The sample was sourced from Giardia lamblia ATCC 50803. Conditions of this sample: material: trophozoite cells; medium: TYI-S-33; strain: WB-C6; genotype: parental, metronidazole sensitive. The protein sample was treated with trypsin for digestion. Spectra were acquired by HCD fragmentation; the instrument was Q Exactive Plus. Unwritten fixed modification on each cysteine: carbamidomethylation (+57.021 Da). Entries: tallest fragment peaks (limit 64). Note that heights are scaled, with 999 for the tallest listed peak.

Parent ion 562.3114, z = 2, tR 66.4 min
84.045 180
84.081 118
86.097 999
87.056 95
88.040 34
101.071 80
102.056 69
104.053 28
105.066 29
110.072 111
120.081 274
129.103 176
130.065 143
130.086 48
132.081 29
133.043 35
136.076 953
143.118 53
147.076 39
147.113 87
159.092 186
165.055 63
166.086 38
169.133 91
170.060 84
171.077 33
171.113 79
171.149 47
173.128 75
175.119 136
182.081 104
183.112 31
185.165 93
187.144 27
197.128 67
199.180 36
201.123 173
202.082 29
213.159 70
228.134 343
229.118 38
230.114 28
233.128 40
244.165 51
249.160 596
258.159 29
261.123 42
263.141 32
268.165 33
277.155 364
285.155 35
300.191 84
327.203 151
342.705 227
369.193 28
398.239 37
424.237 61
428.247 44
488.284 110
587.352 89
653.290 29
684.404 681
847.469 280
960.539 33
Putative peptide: YLYPVALER
Match probability: 99%
Modifications: none; Molecular formula: C54H82N12O14; Calculated mass: 1122.6073 Da; Precursor error: +0.8 ppm; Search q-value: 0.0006; Protein match: Aldehyde-alcohol dehydrogenase (GL50803_0093358, A8B3J7); Position in protein: 786-794; Measured neutral mass: 1122.608 Da; Cleavage: one end was not made by the enzyme; Order taken from the database: Y1-L2, A6-E8
Assignments: 84.045 = immonium E-H2O; 86.097 = immonium L/I; 102.056 = immonium E; 136.076 = immonium Y; 143.118 = int. VA-CO; 169.133 = int. PV-CO; 171.113 = int. VA; 175.119 = y1+; 197.128 = int. PV; 233.128 = int. YP-CO; 249.160 = a2+; 261.123 = int. YP; 268.165 = int. PVA; 277.155 = b2+; 342.705 = y6++; 424.237 = y7++; 488.284 = y4+; 587.352 = y5+; 684.404 = y6+; 847.469 = y7+